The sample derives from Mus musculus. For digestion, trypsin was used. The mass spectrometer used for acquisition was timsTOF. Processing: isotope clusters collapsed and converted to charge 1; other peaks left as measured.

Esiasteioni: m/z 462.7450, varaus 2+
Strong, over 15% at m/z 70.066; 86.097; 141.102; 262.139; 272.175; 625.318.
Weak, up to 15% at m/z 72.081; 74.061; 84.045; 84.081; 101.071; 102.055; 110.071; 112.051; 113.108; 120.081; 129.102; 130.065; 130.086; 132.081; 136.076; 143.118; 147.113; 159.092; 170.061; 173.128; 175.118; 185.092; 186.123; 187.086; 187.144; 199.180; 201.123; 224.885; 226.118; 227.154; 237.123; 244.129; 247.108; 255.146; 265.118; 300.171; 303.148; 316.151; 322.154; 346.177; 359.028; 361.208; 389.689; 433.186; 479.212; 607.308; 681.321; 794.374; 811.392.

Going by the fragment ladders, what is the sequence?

Neutral precursor mass: 923.475 Da, from m/z 462.7450 at charge 2+.

y series from the C-terminal end, starting value H2O + H+ (19.018):
y1 147.113: +128.095 = K
y2 262.139: +115.026 = D
y3 361.208: +99.069 = V
y5 625.318: +264.110 = a gap that may be T + Y (this step gives no order)
y6 811.392: +186.074 = W
The whole peptide (MH+) lies 113.09 above the last y ion, matching L/I

From these steps alone: LW[gap 264.110]VDK. I and L are not distinguished.

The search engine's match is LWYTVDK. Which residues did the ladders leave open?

YT accounts for the 264.110 gap (calc. 264.111).
The peptide's calculated mass is 923.475 Da.

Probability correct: 98%
Matched peaks: 72.081 [imm V] | 74.061 [imm T] | 84.081 [imm K-NH3] | 86.097 [imm L/I] | 129.102 [y1-H2O] | 130.086 [y1-NH3] | 136.076 [imm Y] | 147.113 [y1] | 159.092 [imm W] | 173.128 [internal TV-CO] | 201.123 [internal TV] | 237.123 [internal YT-CO] | 244.129 [y2-H2O] | 247.108 [internal YT-H2O] | 262.139 [y2] | 265.118 [internal YT] | 272.175 [a2] | 300.171 [b2] | 316.151 [internal TVD] | 361.208 [y3] | 479.212 [internal YTVD] | 607.308 [y5-H2O] | 625.318 [y5] | 794.374 [y6-NH3] | 811.392 [y6]